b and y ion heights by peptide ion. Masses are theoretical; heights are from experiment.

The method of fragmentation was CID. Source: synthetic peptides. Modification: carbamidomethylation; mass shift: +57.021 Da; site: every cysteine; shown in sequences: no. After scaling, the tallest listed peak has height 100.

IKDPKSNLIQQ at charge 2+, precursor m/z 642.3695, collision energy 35
peak 242.186 15 = b2,
peak 275.135 10 = y2,
peak 357.213 43 = b3,
peak 388.219 4 = y3,
peak 454.266 2 = b4,
peak 464.267 1 = y8++,
peak 501.303 11 = y4,
peak 505.306 7 = b9++,
peak 521.780 1 = y9++,
peak 569.335 67 = b10++,
peak 582.361 10 = b5,
peak 585.828 22 = y10++,
peak 615.346 9 = y5,
peak 669.393 2 = b6,
peak 702.378 5 = y6,
peak 783.436 5 = b7,
peak 830.473 2 = y7,
peak 896.520 19 = b8,
peak 927.526 100 = y8,
peak 1009.604 62 = b9,
peak 1042.553 32 = y9,
peak 1137.663 31 = b10

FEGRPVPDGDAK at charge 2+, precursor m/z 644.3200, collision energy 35
peak 218.150 30 = y2,
peak 277.118 2 = b2,
peak 390.198 33 = y4,
peak 490.241 11 = b4,
peak 505.225 1 = y5,
peak 506.265 73 = y10++,
peak 535.749 3 = b10++,
peak 570.786 2 = y11++,
peak 571.267 4 = b11++,
peak 602.278 25 = y6,
peak 686.362 30 = b6,
peak 798.399 17 = y8,
peak 898.442 76 = b8,
peak 955.463 2 = b9,
peak 1011.522 4 = y10,
peak 1070.490 100 = b10,
peak 1141.527 23 = b11

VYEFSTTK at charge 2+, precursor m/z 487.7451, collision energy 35
peak 263.139 32 = b2,
peak 349.208 2 = y3,
peak 392.182 8 = b3,
peak 436.240 5 = y4,
peak 438.211 4 = y7++,
peak 539.250 2 = b4,
peak 583.309 23 = y5,
peak 712.351 100 = y6,
peak 875.415 11 = y7

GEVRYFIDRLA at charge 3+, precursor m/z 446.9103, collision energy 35
peak 187.071 13 = b2,
peak 286.140 2 = b3,
peak 294.179 21 = y5++,
peak 303.156 3 = b5++,
peak 359.240 5 = y3,
peak 367.713 18 = y6++,
peak 376.690 71 = b6++,
peak 433.232 54 = b7++,
peak 474.267 81 = y4,
peak 490.745 3 = b8++,
peak 527.296 26 = y8++,
peak 568.796 3 = b9++,
peak 576.830 100 = y9++,
peak 587.351 62 = y5,
peak 605.304 5 = b5,
peak 625.338 13 = b10++,
peak 734.420 3 = y6,
peak 752.373 16 = b6

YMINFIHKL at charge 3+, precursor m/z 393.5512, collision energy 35
peak 132.102 1 = y1,
peak 255.674 1 = y4++,
peak 260.197 3 = y2,
peak 295.111 13 = b2,
peak 329.208 1 = y5++,
peak 386.229 6 = y6++,
peak 397.256 2 = y3,
peak 442.771 100 = y7++,
peak 508.292 52 = y8++,
peak 510.340 3 = y4,
peak 522.238 2 = b4,
peak 524.276 3 = b8++,
peak 657.408 3 = y5,
peak 669.307 5 = b5,
peak 771.451 2 = y6

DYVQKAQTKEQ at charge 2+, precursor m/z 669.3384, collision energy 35
peak 276.119 12 = y2,
peak 279.098 40 = b2,
peak 317.164 8 = y5++,
peak 353.182 2 = b6++,
peak 378.166 20 = b3,
peak 404.214 20 = y3,
peak 480.759 10 = y8++,
peak 505.262 38 = y4,
peak 506.225 40 = b4,
peak 530.293 55 = y9++,
peak 531.783 10 = b9++,
peak 596.304 50 = b10++,
peak 611.825 100 = y10++,
peak 633.320 62 = y5,
peak 634.320 30 = b5,
peak 704.357 32 = y6,
peak 705.357 25 = b6,
peak 832.452 67 = y7,
peak 833.415 40 = b7,
peak 934.463 8 = b8,
peak 960.511 25 = y8,
peak 1059.579 8 = y9,
peak 1062.558 35 = b9,
peak 1191.600 5 = b10

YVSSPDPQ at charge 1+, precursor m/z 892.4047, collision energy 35
peak 263.139 3 = b2,
peak 359.156 2 = y3,
peak 437.203 7 = b4,
peak 456.209 100 = y4,
peak 543.241 25 = y5,
peak 630.273 30 = y6,
peak 649.283 73 = b6,
peak 746.336 4 = b7

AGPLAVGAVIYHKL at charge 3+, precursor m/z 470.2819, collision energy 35
peak 410.240 10 = b5,
peak 450.769 20 = y8++,
peak 500.303 40 = y9++,
peak 535.821 90 = y10++,
peak 592.364 40 = y11++,
peak 640.890 100 = y12++,
peak 669.401 50 = y13++

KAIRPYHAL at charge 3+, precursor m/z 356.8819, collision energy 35
peak 132.102 11 = y1,
peak 203.139 16 = y2,
peak 313.223 16 = b3,
peak 433.753 42 = b7++,
peak 435.253 26 = y7++,
peak 469.325 100 = b4,
peak 470.772 89 = y8++

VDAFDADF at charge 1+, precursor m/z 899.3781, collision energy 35
peak 286.140 2 = b3,
peak 433.208 4 = b4,
peak 467.177 3 = y4,
peak 548.235 16 = b5,
peak 614.246 8 = y5,
peak 619.272 36 = b6,
peak 685.283 11 = y6,
peak 734.299 100 = b7,
peak 800.310 2 = y7